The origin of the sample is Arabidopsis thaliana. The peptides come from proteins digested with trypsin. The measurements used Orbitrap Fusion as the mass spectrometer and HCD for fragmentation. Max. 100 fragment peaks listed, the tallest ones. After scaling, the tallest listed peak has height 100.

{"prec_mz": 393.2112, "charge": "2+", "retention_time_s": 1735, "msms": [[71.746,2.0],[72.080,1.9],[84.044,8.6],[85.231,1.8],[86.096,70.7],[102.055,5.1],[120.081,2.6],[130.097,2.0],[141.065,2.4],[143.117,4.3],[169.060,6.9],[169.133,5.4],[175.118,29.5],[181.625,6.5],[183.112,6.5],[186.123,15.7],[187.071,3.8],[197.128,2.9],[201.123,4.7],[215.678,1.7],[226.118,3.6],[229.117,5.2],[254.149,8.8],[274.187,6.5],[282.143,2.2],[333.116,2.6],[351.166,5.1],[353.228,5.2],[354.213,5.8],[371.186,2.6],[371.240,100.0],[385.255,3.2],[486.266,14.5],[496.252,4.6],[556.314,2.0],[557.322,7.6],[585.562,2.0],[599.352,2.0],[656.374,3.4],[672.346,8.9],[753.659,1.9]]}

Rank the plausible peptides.
[+42.0106]-SGLDPVR
ID confidence: confident

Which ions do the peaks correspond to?
72.080 → Imm-V
86.096 → Imm-L/I
102.055 → a1
169.060 → b2-H2O
169.133 → internal-PV-CO
175.118 → y1
187.071 → b2
197.128 → internal-PV
201.123 → internal-LD-CO
229.117 → internal-LD
274.187 → y2
282.143 → b3-H2O
353.228 → y3-H2O
354.213 → y3-NH3
371.240 → y3
486.266 → y4
599.352 → y5
656.374 → y6

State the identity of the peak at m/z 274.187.
m/z 274.187 corresponds to y2, i.e. the last 2 residues (VR), charge 1+.

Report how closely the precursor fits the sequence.
With a calculated m/z of 393.2112, the error comes to -0.1 ppm.